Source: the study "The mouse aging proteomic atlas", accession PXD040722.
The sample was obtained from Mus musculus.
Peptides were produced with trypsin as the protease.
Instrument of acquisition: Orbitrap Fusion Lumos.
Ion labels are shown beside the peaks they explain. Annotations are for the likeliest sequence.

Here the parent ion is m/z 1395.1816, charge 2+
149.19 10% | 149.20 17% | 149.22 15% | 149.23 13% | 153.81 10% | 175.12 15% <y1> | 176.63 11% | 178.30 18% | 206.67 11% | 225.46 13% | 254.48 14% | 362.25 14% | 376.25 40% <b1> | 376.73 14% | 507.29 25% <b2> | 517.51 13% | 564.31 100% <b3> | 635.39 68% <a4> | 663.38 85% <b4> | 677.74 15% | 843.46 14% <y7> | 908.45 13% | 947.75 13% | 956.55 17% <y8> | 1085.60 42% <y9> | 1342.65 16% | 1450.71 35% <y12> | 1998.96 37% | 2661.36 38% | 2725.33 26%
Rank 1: [+304.2071]-AMGVPM[+15.9949]M[+15.9949]GLDYSDEINQVVEVR
P(correct): 0.90
Modified residues: a TMTpro tag on the N-terminus, oxidation on M6 and oxidation on M7; Molecular formula: C112[13C]7H194N28[15N]2O40S3; Theoretical neutral mass: 2788.3406 Da; Cleavages seen: 9 of 21; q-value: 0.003; Species: Mus musculus